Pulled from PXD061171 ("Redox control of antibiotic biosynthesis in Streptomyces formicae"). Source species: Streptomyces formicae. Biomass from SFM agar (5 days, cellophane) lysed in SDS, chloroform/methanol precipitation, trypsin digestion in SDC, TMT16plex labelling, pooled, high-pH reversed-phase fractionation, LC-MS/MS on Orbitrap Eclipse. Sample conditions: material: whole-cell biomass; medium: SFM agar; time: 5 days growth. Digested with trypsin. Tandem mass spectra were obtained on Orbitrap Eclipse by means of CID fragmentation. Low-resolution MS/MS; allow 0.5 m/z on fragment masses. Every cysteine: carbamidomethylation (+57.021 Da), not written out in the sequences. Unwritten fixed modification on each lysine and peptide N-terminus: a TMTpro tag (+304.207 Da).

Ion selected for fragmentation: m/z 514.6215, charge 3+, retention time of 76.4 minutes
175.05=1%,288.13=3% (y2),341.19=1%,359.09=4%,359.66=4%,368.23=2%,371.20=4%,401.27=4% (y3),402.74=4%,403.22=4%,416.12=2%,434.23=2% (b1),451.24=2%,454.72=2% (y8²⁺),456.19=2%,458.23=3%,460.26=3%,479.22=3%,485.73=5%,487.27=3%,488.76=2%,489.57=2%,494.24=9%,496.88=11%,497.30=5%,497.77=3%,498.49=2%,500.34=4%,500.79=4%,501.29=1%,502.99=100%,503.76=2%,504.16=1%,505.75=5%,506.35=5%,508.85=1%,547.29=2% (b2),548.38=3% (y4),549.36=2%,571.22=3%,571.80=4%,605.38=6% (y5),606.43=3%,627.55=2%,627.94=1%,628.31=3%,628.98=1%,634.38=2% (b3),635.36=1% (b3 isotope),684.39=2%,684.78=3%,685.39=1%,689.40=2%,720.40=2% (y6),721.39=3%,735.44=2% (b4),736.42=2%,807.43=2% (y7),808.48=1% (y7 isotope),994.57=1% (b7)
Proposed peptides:
#1 ELSTSDGFILR (90%)
Molecular formula: C62[13C]7H113N15[15N]2O22 | Explained intensity: 13% | Protein match: Trehalase (KY5_1677, A0A291Q5C8) | Position in protein: 495-505 | Protein's organism: Streptomyces formicae | Neutral mass: 1540.843 Da